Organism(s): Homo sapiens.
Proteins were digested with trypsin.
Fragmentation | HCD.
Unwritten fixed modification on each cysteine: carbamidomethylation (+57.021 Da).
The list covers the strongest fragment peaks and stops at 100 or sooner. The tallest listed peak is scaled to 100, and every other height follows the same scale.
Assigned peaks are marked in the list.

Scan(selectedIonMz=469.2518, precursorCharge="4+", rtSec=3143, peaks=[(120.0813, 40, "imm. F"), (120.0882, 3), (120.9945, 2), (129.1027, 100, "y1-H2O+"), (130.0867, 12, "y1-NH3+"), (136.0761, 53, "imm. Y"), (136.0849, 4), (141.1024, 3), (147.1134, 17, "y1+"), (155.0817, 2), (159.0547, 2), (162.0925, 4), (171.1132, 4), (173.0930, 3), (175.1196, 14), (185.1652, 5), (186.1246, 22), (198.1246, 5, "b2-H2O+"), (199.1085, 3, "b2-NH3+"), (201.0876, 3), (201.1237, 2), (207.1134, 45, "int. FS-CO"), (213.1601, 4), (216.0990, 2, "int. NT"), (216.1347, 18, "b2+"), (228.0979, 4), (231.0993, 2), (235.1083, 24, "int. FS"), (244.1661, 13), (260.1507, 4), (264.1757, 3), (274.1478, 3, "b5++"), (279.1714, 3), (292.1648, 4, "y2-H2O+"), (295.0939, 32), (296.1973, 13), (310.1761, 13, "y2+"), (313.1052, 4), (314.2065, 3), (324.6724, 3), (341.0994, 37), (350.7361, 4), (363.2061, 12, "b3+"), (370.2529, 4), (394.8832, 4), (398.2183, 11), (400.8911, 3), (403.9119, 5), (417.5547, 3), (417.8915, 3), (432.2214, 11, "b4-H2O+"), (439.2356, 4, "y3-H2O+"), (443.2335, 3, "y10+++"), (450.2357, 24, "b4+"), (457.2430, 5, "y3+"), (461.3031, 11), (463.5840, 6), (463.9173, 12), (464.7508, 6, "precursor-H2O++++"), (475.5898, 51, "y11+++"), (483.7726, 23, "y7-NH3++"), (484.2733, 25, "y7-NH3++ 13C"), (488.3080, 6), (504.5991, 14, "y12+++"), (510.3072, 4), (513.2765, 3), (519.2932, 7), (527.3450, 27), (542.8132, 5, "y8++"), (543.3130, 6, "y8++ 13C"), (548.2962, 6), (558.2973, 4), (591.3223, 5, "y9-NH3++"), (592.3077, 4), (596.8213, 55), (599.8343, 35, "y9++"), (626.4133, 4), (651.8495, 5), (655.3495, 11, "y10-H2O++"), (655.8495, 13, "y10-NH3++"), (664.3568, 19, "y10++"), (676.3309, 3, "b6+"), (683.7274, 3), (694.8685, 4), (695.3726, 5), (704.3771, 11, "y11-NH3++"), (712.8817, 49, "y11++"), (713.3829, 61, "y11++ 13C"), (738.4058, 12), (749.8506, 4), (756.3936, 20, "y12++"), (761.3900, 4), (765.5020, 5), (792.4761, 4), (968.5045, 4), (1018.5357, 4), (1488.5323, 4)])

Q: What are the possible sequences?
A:
  SKFSPENTRKELFYK (prob. 0.99)

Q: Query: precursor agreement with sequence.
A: The error is +2.5 ppm relative to the theoretical m/z of 469.2506.

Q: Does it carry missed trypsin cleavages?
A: 3, C-terminal to K2, R9 and K10.